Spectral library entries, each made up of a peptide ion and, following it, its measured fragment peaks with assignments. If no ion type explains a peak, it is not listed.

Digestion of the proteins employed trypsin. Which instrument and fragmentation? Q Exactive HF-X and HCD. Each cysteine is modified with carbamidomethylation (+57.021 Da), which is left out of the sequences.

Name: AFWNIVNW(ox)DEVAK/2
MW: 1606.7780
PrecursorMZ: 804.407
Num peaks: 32
120.083 22 imm. F
129.104 9 y1-H2O
147.115 11 y1
159.094 100 imm. W
191.120 29 a2
200.142 7 y2-H2O
218.153 19 y2
219.116 16 b2
228.138 6 NI internal
273.138 5 WN-CO internal
301.133 45 WN internal
317.128 5 NW(ox) internal
317.223 10 y3
334.160 7 FW internal
405.197 13 b3
414.220 13 WNI internal
446.266 10 y4
448.205 6 FWN internal
519.242 22 b4
561.202 7 NW(ox)DE internal
561.297 13 y5
604.332 7 a5
615.305 8 b5-NH3
632.331 14 b5
686.842 7 y11-NH3++
763.372 12 y6
795.892 7 p-NH3++
877.416 52 y7
976.486 82 y8
1089.570 26 y9
1203.615 30 y10
1389.697 8 y11
Conf.: probable, 90%

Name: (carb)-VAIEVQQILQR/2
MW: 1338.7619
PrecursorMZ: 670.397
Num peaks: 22
115.088 23 a1
143.083 33 b1
157.136 17 AI-CO internal
175.121 26 y1
185.130 13 AI internal
214.122 100 b2
215.142 19 IE-CO internal
243.137 18 IE internal
299.212 13 a3
303.181 27 y2
314.175 20 AIE internal
327.207 39 b3
416.267 33 y3
456.251 36 b4
529.350 17 y4
555.319 13 b5
657.417 28 y5
768.450 8 y6-NH3
785.476 49 y6
884.543 57 y7
1013.591 78 y8
1197.704 15 y10
Conf.: probable, 90%

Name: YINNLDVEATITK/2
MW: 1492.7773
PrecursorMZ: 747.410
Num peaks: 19
129.104 44 y1-H2O
130.088 12 y1-NH3
136.078 85 imm. Y
147.115 21 y1
228.137 14 IN internal
229.096 23 NN internal
248.164 16 y2
249.163 100 a2
277.158 32 b2
300.160 26 VEA internal
342.182 13 INN internal
391.202 11 b3
533.337 12 y5
662.378 19 y6
761.457 20 y7
876.479 54 y8
989.558 15 y9
1103.599 13 y10
1217.652 44 y11
Conf.: secure, 99%